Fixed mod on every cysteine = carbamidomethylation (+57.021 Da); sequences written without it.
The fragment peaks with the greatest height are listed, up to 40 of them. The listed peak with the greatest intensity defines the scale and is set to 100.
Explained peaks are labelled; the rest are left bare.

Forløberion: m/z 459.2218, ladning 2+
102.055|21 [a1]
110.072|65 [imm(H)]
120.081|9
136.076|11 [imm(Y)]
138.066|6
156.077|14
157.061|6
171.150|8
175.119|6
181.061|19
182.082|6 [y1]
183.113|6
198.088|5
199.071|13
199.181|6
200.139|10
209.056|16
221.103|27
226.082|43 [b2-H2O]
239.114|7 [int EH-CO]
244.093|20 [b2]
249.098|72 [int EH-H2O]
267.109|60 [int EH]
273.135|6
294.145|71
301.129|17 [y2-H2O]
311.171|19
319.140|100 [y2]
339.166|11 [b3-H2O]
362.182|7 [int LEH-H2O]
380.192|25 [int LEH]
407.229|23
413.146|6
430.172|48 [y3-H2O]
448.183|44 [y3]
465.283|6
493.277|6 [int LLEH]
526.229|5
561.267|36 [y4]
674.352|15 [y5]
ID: ENLLEHY, probability 0.99
Modifications: none; Elemental formula: C41H60N10O14; Theoretical neutral mass: 916.4290 Da; Explained intensity: 68%; Backbone bonds with an ion: 5 of 6; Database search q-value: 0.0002; Source protein: Nidogen-2 (NID2, Q14112); Protein positions: 1024-1030; Taxon: Homo sapiens; Precursor neutral mass: 916.429 Da; Peptide ends: one end was not made by the enzyme

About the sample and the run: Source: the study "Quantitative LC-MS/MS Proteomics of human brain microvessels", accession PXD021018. The biological material was derived from Homo sapiens. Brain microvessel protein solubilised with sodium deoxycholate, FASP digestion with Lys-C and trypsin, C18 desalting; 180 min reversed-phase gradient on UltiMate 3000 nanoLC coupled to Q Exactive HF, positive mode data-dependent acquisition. Experimental condition: material: brain microvessels; extract: tryptic peptides (FASP). Proteins were subjected to digestion with trypsin. Mass spectrometer Q Exactive HF, fragmentation HCD.